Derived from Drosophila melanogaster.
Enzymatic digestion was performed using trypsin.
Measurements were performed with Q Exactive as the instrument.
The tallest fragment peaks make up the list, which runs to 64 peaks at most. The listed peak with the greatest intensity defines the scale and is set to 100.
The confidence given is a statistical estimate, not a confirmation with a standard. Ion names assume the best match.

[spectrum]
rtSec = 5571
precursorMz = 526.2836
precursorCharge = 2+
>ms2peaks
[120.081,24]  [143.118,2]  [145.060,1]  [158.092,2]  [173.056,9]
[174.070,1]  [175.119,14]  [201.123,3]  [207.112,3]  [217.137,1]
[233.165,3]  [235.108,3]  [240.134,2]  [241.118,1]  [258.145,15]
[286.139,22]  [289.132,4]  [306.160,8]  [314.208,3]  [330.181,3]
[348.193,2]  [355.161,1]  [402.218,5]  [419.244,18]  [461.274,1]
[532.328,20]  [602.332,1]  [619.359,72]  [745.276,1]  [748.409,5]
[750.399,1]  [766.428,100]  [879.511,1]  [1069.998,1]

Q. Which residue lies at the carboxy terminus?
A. Arginine, symbol R.

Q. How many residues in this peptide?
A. A total of 9 residues.

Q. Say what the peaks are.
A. [(175.12, "y1"), (306.16, "y2"), (419.24, "y3"), (532.33, "y4"), (619.36, "y5"), (766.43, "y6"), (879.51, "y7"), (173.06, "b2"), (286.14, "b3"), (158.09, "y1-NH3"), (289.13, "y2-NH3"), (402.22, "y3-NH3"), (602.33, "y5-NH3"), (145.06, "a2"), (258.15, "a3"), (201.12, "internal-SI"), (207.11, "internal-FS-CO"), (235.11, "internal-FS"), (314.21, "internal-SIL"), (330.18, "internal-LFS-H2O"), (348.19, "internal-LFS"), (461.27, "internal-LFSI"), (120.08, "immonium F")]

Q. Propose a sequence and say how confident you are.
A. DGLFSILMR
Confidence: 99%

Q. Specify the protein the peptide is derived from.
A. Male fertility factor kl5 (kl-5, Q5LJN5), residues 2274 to 2282.

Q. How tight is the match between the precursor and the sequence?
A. Theoretical m/z 526.2839; mass error -0.5 ppm.

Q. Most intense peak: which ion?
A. The peak at m/z 766.428 is assigned to y6, which represents the last 6 residues (FSILMR), charge 1+.